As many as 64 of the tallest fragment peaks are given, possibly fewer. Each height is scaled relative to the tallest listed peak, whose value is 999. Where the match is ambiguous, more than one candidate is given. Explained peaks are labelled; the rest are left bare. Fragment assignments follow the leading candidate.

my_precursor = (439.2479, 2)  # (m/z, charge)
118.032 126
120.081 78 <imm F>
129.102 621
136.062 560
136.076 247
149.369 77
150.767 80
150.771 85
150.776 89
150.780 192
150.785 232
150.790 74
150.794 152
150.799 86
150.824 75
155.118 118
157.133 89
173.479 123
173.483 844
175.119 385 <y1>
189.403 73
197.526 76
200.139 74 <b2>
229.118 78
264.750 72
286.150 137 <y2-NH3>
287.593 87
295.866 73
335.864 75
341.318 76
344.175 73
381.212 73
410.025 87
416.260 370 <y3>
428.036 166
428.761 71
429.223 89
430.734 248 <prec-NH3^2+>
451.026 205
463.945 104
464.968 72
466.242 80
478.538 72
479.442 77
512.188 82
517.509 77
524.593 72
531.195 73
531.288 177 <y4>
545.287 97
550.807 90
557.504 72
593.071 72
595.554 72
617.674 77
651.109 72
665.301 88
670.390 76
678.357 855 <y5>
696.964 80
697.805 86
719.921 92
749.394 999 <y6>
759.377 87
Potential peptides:
- KAFDIQR: high
Formula: C39H64N12O11
Calculated monoisotopic mass: 876.4818 Da
Error: -0.6 ppm
Intensity explained: 32%
Cleavages seen: 5 of 6
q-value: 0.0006
Protein match: Plastid lipid-associated protein/fibrillin conserved domain-containing protein (CHLRE_07g325736v5, A0A2K3DJF7)
Location: 209-215
Neutral mass: 876.481 Da

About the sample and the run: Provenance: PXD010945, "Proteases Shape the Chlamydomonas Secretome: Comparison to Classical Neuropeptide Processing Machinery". The biological source of the sample is Chlamydomonas reinhardtii. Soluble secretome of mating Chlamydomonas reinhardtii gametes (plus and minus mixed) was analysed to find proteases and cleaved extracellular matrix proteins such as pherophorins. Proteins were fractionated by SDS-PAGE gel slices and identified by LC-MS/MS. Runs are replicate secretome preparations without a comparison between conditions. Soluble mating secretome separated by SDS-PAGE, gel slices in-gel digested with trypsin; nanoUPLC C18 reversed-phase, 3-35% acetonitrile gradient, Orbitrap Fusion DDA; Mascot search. Sample details: material: soluble secretome of mating gametes; extract: SDS-PAGE gel slice, tryptic digest. Digestion protease: trypsin. How were the spectra acquired? On Orbitrap Fusion, using HCD.